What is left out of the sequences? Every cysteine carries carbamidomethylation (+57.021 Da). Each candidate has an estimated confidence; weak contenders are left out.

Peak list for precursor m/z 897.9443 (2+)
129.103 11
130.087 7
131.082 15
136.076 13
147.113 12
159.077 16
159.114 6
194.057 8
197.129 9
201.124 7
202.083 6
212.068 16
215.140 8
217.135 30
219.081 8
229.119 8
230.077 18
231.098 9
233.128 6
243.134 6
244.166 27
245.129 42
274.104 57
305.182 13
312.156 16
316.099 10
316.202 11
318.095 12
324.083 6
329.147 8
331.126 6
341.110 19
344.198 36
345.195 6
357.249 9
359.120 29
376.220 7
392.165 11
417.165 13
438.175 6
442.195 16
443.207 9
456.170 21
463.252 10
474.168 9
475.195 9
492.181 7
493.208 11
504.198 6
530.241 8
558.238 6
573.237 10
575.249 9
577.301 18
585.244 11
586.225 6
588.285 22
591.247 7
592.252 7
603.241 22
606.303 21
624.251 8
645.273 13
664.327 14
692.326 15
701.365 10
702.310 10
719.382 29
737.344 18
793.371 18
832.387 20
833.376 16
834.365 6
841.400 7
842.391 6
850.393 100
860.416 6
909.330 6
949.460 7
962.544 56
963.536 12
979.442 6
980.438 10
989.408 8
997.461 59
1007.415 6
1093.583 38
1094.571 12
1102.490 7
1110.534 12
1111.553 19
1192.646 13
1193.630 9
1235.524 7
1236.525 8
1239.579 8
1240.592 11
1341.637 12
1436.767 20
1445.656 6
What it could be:
* (fo)-SNEPFVMPYMTIIPK, probability 0.60
* S(fo)NEPFVMPYMTIIPK, probability 0.25
The fragments leave the site open.
Protein match: Uncharacterized protein (PBR_1730, D8DW09); Residues: 399-413; Taxon: Segatella baroniae
Fragment annotation for the leading candidate: 147.113 [y1], 244.166 [y2], 357.249 [y3], 962.544 [y8], 1093.583 [y9], 1192.646 [y10], 1436.767 [y12], 230.077 [b2], 359.120 [b3], 456.170 [b4], 603.241 [b5], 702.310 [b6], 129.103 [y1-H2O], 130.087 [y1-NH3], 212.068 [b2-H2O], 341.110 [b3-H2O], 202.083 [a2], 331.126 [a3], 575.249 [a5], 344.198 [internal PFV], 392.165 [internal MPY], 493.208 [internal PYMT], 719.382 [internal PYMTII], 136.076 [immonium Y]

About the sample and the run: This one is from Segatella baroniae B14. The sample: strain: B14; material: cells; medium: M2-B. Proteins were proteolysed with trypsin. The instrument was Q Exactive HF, and the fragmentation method was HCD.